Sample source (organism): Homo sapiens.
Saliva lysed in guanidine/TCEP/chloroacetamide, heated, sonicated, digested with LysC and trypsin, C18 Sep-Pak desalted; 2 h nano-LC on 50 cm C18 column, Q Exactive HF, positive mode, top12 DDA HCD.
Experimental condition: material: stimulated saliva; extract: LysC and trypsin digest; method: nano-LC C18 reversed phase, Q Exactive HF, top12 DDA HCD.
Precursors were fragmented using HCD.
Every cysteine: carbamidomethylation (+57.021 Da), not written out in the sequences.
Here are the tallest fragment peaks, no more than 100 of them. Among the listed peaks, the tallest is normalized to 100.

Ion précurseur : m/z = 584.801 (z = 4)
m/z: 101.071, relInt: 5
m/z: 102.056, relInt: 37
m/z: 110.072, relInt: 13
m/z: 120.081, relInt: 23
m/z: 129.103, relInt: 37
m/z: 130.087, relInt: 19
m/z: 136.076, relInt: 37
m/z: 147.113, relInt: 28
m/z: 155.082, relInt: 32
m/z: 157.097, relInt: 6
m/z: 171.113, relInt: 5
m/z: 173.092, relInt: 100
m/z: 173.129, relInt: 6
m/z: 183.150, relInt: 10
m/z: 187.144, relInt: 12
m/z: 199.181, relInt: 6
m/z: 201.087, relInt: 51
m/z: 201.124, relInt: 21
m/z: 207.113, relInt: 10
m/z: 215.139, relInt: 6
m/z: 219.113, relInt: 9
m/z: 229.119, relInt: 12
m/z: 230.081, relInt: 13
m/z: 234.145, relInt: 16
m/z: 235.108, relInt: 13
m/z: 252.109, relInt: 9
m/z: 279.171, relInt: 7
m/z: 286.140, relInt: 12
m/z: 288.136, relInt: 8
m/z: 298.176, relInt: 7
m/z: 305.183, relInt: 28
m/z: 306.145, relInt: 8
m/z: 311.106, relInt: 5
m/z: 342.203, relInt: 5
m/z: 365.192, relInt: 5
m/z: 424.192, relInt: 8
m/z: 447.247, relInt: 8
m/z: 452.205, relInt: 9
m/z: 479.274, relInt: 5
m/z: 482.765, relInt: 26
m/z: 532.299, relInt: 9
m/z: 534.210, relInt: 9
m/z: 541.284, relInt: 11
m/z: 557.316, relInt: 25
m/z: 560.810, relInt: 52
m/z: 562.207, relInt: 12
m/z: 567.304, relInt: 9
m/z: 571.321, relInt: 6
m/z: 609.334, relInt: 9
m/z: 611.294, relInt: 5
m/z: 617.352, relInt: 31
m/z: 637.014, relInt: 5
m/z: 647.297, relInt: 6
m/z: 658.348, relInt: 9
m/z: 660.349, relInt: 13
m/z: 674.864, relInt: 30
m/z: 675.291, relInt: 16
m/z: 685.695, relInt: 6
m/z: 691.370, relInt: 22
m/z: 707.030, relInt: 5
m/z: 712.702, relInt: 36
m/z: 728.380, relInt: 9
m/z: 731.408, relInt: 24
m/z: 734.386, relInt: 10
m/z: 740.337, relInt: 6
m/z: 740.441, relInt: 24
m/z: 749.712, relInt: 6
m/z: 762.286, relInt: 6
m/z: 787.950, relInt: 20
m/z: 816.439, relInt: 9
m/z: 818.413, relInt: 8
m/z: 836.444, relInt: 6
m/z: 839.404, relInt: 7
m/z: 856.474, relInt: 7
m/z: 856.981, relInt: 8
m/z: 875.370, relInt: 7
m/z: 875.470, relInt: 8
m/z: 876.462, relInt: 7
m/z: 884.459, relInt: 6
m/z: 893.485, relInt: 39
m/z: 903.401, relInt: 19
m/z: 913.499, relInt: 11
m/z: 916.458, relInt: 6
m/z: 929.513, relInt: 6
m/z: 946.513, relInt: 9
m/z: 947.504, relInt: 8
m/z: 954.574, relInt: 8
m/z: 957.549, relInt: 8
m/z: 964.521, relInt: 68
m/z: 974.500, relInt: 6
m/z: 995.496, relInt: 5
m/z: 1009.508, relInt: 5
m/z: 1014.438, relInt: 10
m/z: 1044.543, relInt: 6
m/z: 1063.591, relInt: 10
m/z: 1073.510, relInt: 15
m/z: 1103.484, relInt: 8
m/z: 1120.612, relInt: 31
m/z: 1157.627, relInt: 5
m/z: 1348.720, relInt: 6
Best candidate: AEYM(+15.99)NHLIDIGVAGFRLDASK (confidence 50%) / AEYM(+15.99)NHLIDIGVAGFRIDASK (confidence 50%)
Mass alone cannot separate the I and L versions.
Measured neutral mass: 2335.175 Da
Annotation (top candidate): 147.113 = y1; 234.145 = y2; 305.183 = y3; 893.485 = y8; 447.247 = y8^2+; 964.521 = y9; 482.765 = y9^2+; 1063.591 = y10; 532.299 = y10^2+; 1120.612 = y11; 560.810 = y11^2+; 617.352 = y12^2+; 1348.720 = y13; 674.864 = y13^2+; 731.408 = y14^2+; 787.950 = y15^2+; 856.474 = y16^2+; 571.321 = y16^3+; 913.499 = y17^2+; 609.334 = y17^3+; 658.348 = y18^3+; 712.702 = y19^3+; 201.087 = b2; 762.286 = b6; 875.370 = b7; 1103.484 = b9; 129.103 = y1-H2O; 130.087 = y1-NH3; 875.470 = y8-H2O; 876.462 = y8-NH3; 946.513 = y9-H2O; 947.504 = y9-NH3; 173.092 = a2; 157.097 = internal GV; 171.113 = internal IG; 201.124 = internal ID-CO; 229.119 = internal ID; 252.109 = internal NH; 286.140 = internal DIG; 311.106 = internal YM(+15.99); 342.203 = internal LID; 365.192 = internal NHL; 562.207 = internal YM(+15.99)NH; 102.056 = imm E; 110.072 = imm H; 120.081 = imm F; 136.076 = imm Y; 856.981 = y16^2+ M+1